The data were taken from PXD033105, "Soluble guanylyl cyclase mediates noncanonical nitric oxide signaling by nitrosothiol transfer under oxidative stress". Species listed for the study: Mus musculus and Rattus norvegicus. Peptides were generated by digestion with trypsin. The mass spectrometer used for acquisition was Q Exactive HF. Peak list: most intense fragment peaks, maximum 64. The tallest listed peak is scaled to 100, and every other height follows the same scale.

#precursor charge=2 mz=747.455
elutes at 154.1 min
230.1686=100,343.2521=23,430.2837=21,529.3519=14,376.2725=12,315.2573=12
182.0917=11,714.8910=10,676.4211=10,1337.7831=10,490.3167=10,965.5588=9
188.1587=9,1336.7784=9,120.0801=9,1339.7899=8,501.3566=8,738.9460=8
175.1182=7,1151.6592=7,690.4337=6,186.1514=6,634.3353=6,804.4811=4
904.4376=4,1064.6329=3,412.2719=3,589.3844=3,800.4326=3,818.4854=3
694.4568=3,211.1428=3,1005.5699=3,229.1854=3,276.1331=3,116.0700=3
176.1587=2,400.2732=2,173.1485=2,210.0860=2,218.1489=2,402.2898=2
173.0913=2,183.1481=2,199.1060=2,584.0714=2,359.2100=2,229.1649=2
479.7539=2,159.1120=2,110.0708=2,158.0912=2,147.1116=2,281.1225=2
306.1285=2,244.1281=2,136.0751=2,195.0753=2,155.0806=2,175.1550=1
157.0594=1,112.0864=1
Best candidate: (tmt)-LSVFQTVNK(tmt) - 0.99
PTMs: a TMT 6/10/11-plex tag on the N-terminus and a TMT 6/10/11-plex tag on K9; Molecular formula: C63[13C]8H118N14[15N]2O18; Intensity explained: 65%; Cleavages seen: 8 of 8; Protein's organism: Rattus norvegicus; Stretches of unproven order: none
Assignments:
230.1686=100 <intact tag>,343.2521=23 <b1>,430.2837=21 <b2>,529.3519=14 <b3>,376.2725=12 <y1>,315.2573=12 <a1>
182.0917=11 <?>,714.8910=10 <?>,676.4211=10 <b4>,1337.7831=10 <?>,490.3167=10 <y2>,965.5588=9 <y6>
188.1587=9 <?>,1336.7784=9 <?>,120.0801=9 <immonium F>,1339.7899=8 <?>,501.3566=8 <a3>,738.9460=8 <parent-NH3^2>
175.1182=7 <?>,1151.6592=7 <y8>,690.4337=6 <y4>,186.1514=6 <?>,634.3353=6 <?>,804.4811=4 <b5>
904.4376=4 <?>,1064.6329=3 <y7>,412.2719=3 <b2-H2O>,589.3844=3 <y3>,800.4326=3 <?>,818.4854=3 <y5>
694.4568=3 <?>,211.1428=3 <?>,1005.5699=3 <?>,229.1854=3 <?>,276.1331=3 <internal FQ>,116.0700=3 <?>
176.1587=2 <?>,400.2732=2 <?>,173.1485=2 <?>,210.0860=2 <?>,218.1489=2 <?>,402.2898=2 <a2>
173.0913=2 <?>,183.1481=2 <?>,199.1060=2 <?>,584.0714=2 <?>,359.2100=2 <?>,229.1649=2 <?>
479.7539=2 <?>,159.1120=2 <?>,110.0708=2 <?>,158.0912=2 <?>,147.1116=2 <?>,281.1225=2 <?>
306.1285=2 <?>,244.1281=2 <?>,136.0751=2 <?>,195.0753=2 <?>,155.0806=2 <?>,175.1550=1 <?>
157.0594=1 <?>,112.0864=1 <?>